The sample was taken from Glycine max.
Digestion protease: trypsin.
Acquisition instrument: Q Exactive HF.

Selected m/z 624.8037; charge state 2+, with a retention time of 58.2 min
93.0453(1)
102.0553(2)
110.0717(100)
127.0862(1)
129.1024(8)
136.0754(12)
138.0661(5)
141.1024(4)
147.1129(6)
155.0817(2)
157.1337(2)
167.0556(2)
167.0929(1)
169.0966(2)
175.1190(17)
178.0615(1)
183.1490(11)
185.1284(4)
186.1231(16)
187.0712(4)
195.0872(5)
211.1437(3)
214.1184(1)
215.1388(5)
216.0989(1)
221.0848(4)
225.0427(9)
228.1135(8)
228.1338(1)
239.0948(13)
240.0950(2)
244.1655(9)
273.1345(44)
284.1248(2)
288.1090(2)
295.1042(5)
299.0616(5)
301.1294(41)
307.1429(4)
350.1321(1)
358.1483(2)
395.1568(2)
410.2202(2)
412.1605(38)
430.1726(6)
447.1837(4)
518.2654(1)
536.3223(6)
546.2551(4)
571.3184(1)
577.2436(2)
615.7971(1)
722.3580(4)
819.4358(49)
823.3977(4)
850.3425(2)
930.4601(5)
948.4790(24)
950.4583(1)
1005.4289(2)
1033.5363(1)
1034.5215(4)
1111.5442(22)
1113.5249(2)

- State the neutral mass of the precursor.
  A neutral mass of 1247.593 Da follows from (m/z − 1.00728) × 2.

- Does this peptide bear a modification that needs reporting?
  No reportable modification.

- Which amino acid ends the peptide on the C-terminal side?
  That is arginine (R).

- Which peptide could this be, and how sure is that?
  HYEPGEYVVR
P(correct): 99%
Close rivals: none

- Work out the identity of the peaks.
  y1: 175.1190
y4: 536.3223
y7: 819.4358
y7²⁺: 410.2202
y8: 948.4790
y9: 1111.5442
b2: 301.1294
b3: 430.1726
y8-H2O: 930.4601
b3-H2O: 412.1605
a2: 273.1345
precursor-H2O²⁺: 615.7971
PG-CO internal: 127.0862
PG internal: 155.0817
GE internal: 187.0712
EPG internal: 284.1248
GEY internal: 350.1321
PGEYV internal: 546.2551
immonium E: 102.0553
immonium H: 110.0717
immonium Y: 136.0754

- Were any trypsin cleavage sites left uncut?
  Missed cleavages: none.

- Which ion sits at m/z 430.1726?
  mz=430.1726; ion=b3; description=the first 3 residues (HYE), charge 1+

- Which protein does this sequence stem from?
  acyl-CoA hydrolase (LOC100805018, I1N3P6), residues 35 to 44 (other genes whose proteins hold it: 2).

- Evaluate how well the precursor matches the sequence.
  That is an error of -0.5 ppm, since the calculated m/z is 624.8040.